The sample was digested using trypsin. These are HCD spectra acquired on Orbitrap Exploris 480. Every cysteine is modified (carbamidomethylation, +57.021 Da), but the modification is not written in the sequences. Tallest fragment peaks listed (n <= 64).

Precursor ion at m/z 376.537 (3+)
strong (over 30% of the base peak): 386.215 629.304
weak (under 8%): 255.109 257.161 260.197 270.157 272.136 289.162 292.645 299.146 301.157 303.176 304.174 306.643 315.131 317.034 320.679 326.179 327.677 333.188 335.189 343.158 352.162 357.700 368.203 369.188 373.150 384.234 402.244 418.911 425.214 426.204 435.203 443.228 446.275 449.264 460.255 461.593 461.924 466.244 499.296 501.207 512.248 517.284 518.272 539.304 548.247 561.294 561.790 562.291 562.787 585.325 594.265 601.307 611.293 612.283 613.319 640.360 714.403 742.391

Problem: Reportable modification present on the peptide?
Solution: No reportable modification.

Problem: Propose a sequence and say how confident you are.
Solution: KQGEWIPNR [99%]

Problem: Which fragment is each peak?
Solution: b2 = 257.161 | y2-NH3 = 272.136 | y2 = 289.162 | b5-NH3++ = 306.643 | QGE internal = 315.131 | y3-H2O = 368.203 | y3-NH3 = 369.188 | GEW internal = 373.150 | y3 = 386.215 | b4-H2O = 425.214 | b4 = 443.228 | y4 = 499.296 | QGEW internal = 501.207 | a5 = 601.307 | b5-H2O = 611.293 | b5-NH3 = 612.283 | b5 = 629.304 | b6 = 742.391

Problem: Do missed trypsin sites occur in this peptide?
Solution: The missed-cleavage count is 1, with no cut after K1.

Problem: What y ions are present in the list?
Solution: y2, y3 and y4.

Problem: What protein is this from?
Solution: 1,4-alpha-glucan branching enzyme GlgB (glgB, Q1D654), residues 427 to 435.

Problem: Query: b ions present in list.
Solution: b2, b4, b5 and b6.